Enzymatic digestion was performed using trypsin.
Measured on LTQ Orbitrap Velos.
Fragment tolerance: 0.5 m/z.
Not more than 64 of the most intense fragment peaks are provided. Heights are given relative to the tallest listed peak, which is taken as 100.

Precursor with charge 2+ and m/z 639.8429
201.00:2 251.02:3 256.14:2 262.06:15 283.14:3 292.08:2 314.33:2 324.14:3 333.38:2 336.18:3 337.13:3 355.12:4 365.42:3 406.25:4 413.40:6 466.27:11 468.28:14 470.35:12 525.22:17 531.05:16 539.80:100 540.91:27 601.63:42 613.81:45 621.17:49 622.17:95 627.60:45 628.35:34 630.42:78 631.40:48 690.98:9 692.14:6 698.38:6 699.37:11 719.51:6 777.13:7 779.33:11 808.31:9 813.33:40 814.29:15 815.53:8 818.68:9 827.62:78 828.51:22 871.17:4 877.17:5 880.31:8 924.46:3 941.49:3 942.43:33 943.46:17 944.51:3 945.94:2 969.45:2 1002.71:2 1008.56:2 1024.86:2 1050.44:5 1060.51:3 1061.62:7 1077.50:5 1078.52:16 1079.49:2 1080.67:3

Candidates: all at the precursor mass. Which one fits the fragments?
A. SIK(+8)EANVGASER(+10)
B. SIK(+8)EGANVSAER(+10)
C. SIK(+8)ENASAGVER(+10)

(C)

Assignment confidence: 0.99
Peak annotations: b2 (201.00); b3 (337.13); b4 (466.27); y4 (470.35); y10++ (539.80); y6 (628.35); prec-H2O++ (630.42); y7 (699.37); y8 (813.33); y8 isotope (814.29); y9-H2O (924.46); y9 (942.43); y9 isotope (943.46); y10-H2O (1060.51); b11-NH3 (1077.50); y10 (1078.52); y10 isotope (1079.49)